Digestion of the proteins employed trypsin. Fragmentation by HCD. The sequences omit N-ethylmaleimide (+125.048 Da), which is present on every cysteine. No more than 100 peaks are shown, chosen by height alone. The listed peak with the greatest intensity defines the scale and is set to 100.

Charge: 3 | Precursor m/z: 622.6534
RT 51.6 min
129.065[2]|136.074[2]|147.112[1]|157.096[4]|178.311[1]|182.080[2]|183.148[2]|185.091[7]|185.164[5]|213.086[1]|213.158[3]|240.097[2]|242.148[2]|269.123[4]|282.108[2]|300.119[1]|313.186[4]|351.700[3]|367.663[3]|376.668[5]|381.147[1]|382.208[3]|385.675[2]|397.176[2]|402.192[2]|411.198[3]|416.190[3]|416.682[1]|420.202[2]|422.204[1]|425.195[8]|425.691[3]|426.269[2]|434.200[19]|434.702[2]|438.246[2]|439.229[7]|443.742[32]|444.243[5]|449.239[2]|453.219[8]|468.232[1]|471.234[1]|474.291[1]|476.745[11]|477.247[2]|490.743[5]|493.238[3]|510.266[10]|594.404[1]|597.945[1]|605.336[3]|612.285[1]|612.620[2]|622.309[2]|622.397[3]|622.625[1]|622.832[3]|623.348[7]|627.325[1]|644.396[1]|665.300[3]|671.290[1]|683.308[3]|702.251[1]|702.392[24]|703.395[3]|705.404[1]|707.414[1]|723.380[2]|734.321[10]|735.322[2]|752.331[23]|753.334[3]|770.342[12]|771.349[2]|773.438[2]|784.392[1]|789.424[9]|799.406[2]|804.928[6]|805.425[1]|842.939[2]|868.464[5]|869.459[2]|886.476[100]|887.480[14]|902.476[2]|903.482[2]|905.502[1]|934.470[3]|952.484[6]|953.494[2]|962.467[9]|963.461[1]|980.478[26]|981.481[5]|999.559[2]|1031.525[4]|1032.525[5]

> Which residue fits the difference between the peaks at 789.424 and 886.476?
The distance between the peaks is 97.052, which fits the residue mass of proline (P), 97.053.

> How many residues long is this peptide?
The peptide has 17 residues.

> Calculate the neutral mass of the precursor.
Computed: 1864.938 Da. Method: (m/z − 1.00728) × 3.

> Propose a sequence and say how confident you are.
1. EQGRPDSPLPSPRPGLY	0.99

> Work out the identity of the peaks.
y(8): 886.476
y(8)++: 443.742
b(9): 980.478
y(6): 702.392
b(7)-H2O: 752.331
b(8)++: 434.200
y(8) M+1: 887.480
b(7): 770.342
y(7): 789.424
b(9)-H2O: 962.467
b(4)-H2O: 453.219
b(8)-H2O++: 425.195
internal-SP: 185.091
a(9): 952.484
y(15)++: 804.928
b(9)++: 490.743
b(9) M+1: 981.481
y(8)++ M+1: 444.243
y(8)-H2O: 868.464
b(7)-H2O++: 376.668
internal-SP-CO: 157.096
b(6): 683.308
y(6) M+1: 703.395
b(6)-H2O: 665.300
b(7)-H2O M+1: 753.334
y(5): 605.336
y(6)++: 351.700
b(8)-NH3++: 425.691
b(16)++: 842.939
b(7)++: 385.675
b(2)-H2O: 240.097
internal-PDS-H2O: 282.108
b(7) M+1: 771.349
y(1): 182.080
Y immonium: 136.074
b(8)++ M+1: 434.702
y(9): 999.559
internal-PSPR: 438.246
y(4): 449.239
a(9) M+1: 953.494
internal-PD: 213.086
internal-PDS: 300.119
y(15)++ M+1: 805.425
b(4): 471.234

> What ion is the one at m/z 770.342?
m/z 770.342 is labelled b(7), which refers to the first 7 residues (EQGRPDS), charge 1+.

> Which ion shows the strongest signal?
The identity of the m/z 886.476 peak is y(8): the last 8 residues (PSPRPGLY), charge 1+.

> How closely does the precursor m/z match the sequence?
Calculated m/z: 622.6550; error: -2.6 ppm.